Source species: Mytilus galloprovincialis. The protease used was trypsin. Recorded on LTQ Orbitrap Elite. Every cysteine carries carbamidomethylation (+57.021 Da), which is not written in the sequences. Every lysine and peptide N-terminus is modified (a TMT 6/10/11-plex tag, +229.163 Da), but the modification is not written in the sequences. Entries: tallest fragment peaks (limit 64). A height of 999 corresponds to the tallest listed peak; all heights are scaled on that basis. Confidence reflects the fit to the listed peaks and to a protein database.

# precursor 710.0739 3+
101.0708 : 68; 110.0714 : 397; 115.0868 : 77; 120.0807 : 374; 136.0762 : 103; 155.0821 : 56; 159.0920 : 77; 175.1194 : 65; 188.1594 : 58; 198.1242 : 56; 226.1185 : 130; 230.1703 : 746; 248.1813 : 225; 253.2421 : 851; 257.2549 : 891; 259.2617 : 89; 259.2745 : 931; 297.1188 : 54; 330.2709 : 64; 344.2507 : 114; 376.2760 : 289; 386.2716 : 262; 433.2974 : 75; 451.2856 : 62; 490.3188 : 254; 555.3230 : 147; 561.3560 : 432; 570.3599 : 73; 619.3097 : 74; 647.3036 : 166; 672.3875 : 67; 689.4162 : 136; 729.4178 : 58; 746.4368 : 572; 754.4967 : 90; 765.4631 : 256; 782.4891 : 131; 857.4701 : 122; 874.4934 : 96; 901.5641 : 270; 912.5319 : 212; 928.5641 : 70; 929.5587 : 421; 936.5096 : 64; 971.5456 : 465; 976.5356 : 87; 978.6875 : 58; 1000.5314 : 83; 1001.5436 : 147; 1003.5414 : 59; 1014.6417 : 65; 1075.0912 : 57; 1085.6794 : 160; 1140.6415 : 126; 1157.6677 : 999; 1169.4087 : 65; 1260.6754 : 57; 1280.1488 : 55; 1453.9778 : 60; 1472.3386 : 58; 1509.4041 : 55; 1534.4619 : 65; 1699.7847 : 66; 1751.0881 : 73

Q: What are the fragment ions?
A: 376.2760 is y1 +K | 490.3188 is y2 +N | 561.3560 is y3 +A | 689.4162 is y4 +Q | 746.4368 is y5 +G | 874.4934 is y6 +Q | 971.5456 is y7 +P | 386.2716 is b1 +R | 782.4891 is b4 +WPL | 929.5587 is b5 +F | 1157.6677 is b7 +ID | 672.3875 is y4-NH3 | 857.4701 is y6-NH3 | 555.3230 is b2-NH3 | 765.4631 is b4-NH3 | 912.5319 is b5-NH3 | 1140.6415 is b7-NH3 | 754.4967 is a4 | 901.5641 is a5 | 198.1242 is internal PQ-CO | 226.1185 is internal PQ | 101.0708 is Imm-Q | 120.0807 is Imm-F | 159.0920 is Imm-W | 230.1703 is whole tag

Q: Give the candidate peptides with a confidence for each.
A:
  RWPLFIDPQGQANK (confidence 99%)

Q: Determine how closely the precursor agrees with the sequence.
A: Theory gives m/z 710.0738; the error is then +0.2 ppm.